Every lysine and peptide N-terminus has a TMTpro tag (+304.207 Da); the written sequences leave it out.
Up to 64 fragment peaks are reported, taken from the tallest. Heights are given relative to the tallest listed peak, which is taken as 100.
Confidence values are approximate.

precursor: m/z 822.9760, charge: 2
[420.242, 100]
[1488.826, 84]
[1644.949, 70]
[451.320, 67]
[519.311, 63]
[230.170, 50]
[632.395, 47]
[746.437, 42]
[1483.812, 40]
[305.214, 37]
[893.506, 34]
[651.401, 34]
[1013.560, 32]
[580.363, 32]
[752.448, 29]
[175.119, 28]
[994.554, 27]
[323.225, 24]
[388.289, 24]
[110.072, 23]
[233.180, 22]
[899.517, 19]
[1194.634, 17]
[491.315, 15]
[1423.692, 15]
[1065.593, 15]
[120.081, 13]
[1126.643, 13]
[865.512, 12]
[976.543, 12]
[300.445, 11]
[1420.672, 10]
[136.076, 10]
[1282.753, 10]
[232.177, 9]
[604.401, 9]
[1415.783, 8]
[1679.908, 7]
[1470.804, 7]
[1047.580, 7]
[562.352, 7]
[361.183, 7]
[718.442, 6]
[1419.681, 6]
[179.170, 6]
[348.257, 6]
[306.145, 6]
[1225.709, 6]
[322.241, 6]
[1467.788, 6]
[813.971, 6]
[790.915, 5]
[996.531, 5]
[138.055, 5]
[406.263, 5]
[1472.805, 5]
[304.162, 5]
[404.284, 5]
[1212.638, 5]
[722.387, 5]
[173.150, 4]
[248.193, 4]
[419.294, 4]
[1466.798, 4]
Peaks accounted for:
ion	m/z
immonium F	120.081
tag ion	305.214
b1	420.242
y1	451.320
a2	491.315
b2	519.311
y2-H2O	562.352
y2	580.363
a3	604.401
b3	632.395
y3	651.401
a4	718.442
b4	746.437
y4	752.448
precursor-H2O²⁺	813.971
a5	865.512
b5	893.506
y5	899.517
b6-H2O	976.543
b6	994.554
y6-NH3	996.531
y6	1013.560
b7-H2O	1047.580
b7	1065.593
y7	1126.643
b8	1194.634
y8	1225.709
precursor	1644.949
Match: DVINFTAEK
Certainty: 99%
Other candidates: n/a
PTMs: only the fixed ones | Molecular formula: C62[13C]14H123N13[15N]4O22 | Theoretical neutral mass: 1643.9380 Da | Matched intensity: 62% | Cleavages seen: 8 of 8 | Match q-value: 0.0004 | Protein match: Molybdopterin synthase catalytic subunit (MOCS2, O96007) | Residues: 45-53 | Taxon: Homo sapiens | Order not fixed by the main ion series: none

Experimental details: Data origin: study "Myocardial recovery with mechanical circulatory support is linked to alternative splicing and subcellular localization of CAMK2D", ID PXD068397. The sample originates from Homo sapiens. Protease for the digest: trypsin. The measurements were made on Q Exactive HF-X. Multiply charged fragments may be listed at their singly charged m/z, since the data were charge-deconvoluted.